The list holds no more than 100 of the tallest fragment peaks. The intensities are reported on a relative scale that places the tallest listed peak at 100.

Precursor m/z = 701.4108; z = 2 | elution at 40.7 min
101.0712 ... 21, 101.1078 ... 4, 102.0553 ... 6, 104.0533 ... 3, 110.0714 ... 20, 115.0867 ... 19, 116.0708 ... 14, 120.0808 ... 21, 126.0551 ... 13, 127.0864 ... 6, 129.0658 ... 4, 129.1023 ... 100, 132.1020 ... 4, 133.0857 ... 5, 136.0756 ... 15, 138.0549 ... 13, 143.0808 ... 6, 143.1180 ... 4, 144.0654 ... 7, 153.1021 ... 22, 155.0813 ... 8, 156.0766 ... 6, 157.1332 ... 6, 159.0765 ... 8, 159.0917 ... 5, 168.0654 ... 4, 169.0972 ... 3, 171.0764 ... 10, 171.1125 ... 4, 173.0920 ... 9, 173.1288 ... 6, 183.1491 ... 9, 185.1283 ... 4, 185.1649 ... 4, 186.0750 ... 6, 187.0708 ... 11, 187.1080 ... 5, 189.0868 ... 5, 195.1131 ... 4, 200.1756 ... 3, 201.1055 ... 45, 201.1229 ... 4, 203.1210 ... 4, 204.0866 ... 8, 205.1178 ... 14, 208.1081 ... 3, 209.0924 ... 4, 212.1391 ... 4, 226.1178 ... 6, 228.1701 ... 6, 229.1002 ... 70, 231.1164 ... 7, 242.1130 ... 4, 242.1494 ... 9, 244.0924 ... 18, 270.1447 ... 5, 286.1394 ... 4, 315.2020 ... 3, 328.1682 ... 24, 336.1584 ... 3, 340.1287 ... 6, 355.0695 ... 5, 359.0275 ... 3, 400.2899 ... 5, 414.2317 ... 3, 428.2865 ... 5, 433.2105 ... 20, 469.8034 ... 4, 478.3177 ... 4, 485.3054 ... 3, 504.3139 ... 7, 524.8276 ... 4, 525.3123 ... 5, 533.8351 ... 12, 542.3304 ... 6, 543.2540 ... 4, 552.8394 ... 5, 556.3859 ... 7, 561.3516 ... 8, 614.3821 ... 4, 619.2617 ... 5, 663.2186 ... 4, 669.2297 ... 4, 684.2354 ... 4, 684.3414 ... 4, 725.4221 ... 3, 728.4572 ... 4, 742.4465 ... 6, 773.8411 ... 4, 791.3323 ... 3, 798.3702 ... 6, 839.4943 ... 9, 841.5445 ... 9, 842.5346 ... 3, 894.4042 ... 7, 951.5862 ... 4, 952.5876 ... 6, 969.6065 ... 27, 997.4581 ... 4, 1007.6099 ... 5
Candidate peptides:
1. KVSLKTALQPMVS - very high, 99%
Mods: none
Formula: C62H112N16O18S
Monoisotopic mass: 1400.8061 Da
Precursor error: +0.7 ppm
Bond coverage: 9 of 12
Source protein: Uromodulin (UMOD, P07911)
Location: 432-444
Taxon: Homo sapiens
Observed mass: 1400.807 Da
Order not shown by the fragments: K1-V2, T6-A7, V12-S13
Interpreted peaks:
101.0712,Q immonium
101.1078,a(1)
104.0533,M immonium
187.1080,y(2)-H2O
200.1756,a(2)
205.1178,y(2)
228.1701,b(2)
315.2020,b(3)
336.1584,y(3)
400.2899,a(4)
428.2865,b(4)
433.2105,y(4)
485.3054,b(9)++
524.8276,b(10)-H2O++
533.8351,b(10)++
543.2540,y(5)-H2O
556.3859,b(5)
728.4572,b(7)
841.5445,b(8)
952.5876,b(9)-NH3
969.6065,b(9)

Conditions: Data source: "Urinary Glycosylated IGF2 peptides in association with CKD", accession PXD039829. The sample was taken from Homo sapiens. Conditions of this sample: material: urine; method: CE-MS/MS, Orbitrap Velos, positive mode, HCD. The workflow contained no protease digestion step.